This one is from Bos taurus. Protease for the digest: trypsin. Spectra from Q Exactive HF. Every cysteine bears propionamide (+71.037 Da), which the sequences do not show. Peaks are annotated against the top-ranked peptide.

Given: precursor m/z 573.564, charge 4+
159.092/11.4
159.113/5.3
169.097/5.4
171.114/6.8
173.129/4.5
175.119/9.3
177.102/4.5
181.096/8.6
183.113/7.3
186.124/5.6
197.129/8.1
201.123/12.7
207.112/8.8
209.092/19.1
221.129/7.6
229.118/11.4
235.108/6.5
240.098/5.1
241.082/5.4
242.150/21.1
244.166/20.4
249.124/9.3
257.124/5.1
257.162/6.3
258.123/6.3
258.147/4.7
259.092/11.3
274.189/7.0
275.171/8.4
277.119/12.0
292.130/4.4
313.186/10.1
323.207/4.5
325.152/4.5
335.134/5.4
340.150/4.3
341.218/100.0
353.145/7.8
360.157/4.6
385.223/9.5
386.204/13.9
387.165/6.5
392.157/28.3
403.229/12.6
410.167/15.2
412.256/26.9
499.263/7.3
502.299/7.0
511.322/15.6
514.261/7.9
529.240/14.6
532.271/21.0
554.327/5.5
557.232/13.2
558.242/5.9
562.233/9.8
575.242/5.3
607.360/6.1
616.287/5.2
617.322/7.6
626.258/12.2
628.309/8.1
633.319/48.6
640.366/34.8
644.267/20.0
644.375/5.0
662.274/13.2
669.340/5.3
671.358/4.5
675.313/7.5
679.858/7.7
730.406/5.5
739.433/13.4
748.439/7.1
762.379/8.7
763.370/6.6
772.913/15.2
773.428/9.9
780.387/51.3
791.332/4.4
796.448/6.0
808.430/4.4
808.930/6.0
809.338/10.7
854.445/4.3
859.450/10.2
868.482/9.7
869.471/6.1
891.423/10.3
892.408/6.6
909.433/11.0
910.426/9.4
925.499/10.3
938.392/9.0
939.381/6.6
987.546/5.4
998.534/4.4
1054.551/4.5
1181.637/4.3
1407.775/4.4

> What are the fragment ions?
y2 (244.166), y3 (341.218), y3²⁺ (171.114), y4 (412.256), y5 (511.322), y6 (640.366), y7 (739.433), y8 (868.482), y13 (1407.775), b3 (242.150), b4 (313.186), b5 (499.263), b6 (628.309), b12 (1181.637), y3-H2O (323.207), internal-AGK (257.162), internal-EAGK (386.204), internal-AWE (387.165), imm(W) (159.092)

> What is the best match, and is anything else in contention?
AAVAWEAGKPLSIEEVEVAPPK [99%]
Likely co-fragmented peptide: EPGSGFSFEFTEQQK (3+), giving y2 (275.171), y3 (403.229), y4 (532.271), b6 (575.242), y5 (633.319), b7 (662.274), y6 (780.387), y7 (909.433), b9 (938.392)